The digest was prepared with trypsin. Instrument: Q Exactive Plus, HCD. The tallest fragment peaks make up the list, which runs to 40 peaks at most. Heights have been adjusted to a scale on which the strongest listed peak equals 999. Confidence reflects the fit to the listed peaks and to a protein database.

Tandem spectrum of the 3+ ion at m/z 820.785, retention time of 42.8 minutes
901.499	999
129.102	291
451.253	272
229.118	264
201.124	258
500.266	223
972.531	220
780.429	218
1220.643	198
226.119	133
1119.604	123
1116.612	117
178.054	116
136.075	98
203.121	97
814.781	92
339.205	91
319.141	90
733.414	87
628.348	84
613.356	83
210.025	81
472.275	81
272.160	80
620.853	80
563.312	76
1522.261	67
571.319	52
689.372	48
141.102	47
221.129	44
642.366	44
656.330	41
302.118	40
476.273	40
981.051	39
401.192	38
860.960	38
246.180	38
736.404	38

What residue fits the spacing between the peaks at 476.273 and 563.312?
Delta = 87.039; match: serine (S) (residue mass 87.032).

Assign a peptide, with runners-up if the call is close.
VETGIIKPGM(+15.99)VVTFAPAGLSTEVK
Probability: 0.95
Not ruled out: n/a

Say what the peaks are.
- y9, 901.499
- y1-18, 129.102
- y9^2, 451.253
- b2, 229.118
- a2, 201.124
- b5, 500.266
- y10, 972.531
- b15^2, 780.429
- y12, 1220.643
- PAG internal, 226.119
- y11, 1119.604
- y22^2, 1116.612
- parent-18^3, 814.781
- PAGL internal, 339.205
- y7, 733.414
- b6, 613.356
- a5, 472.275
- TGI internal, 272.160
- b12^2, 620.853
- y5, 563.312
- b11^2, 571.319
- PGM(+15.99) internal, 302.118
- y4, 476.273
- y19^2, 981.051
- y2, 246.180
- b14-17^2, 736.404

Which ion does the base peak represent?
m/z 901.499 corresponds to y9, i.e. the last 9 residues (PAGLSTEVK), charge 1+.

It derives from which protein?
Elongation factor 1-alpha (eef1a1, P0CT31), residues 255 to 278 (not unique: other genes encoding it, 1).